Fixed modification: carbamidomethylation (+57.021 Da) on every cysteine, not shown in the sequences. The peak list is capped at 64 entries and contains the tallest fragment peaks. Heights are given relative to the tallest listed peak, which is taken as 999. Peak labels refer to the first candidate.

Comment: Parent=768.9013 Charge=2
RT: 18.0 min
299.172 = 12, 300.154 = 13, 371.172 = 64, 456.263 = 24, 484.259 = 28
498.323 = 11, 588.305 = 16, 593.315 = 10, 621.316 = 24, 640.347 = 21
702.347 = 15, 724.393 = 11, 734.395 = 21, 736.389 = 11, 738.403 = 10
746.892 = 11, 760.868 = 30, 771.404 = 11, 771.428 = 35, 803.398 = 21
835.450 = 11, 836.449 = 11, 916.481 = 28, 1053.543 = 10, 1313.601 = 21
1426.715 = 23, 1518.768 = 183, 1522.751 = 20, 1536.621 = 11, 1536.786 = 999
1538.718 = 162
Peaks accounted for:
588.305	y5
702.347	y6 +N
803.398	y7 +T
916.481	y8 +I
1053.543	y9 +H
371.172	b3 +CPI
484.259	b4 +I
621.316	b5 +H
734.395	b6 +I
835.450	b7 +T
456.263	a4
1536.786	parent
836.449	b7 isotope
Best candidate: CPIIHITNAQNQK, fairly high
Molecular formula: C65H109N21O20S
Calculated monoisotopic mass: 1535.7878 Da
Precursor error: +0.1 ppm
Cleavages seen: 6 of 12
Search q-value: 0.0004
Protein: Alpha-glucan phosphorylase (Amuc_0235, B2UMC9)
Species: Akkermansia muciniphila
Neutral mass: 1535.788 Da
Cleavage: one end was not made by the enzyme

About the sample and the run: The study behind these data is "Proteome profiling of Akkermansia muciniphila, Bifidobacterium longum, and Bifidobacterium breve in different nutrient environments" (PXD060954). The sample was prepared from Akkermansia muciniphila ATCC BAA-835. Cell pellets lysed in 8 M urea, reduced, FASP alkylation and trypsin digestion, C18 ZipTip desalting; nanoElute C18 (25 cm Aurora) separation on a timsTOF Pro in positive DDA-PASEF mode; spectral counting (NSAF) quantification. Sample details: strain: ATCC BAA-835; treatment: monoculture; medium: BHI base medium; material: cell pellet; time: 24 h. Proteins were digested with trypsin. Run on timsTOF Pro.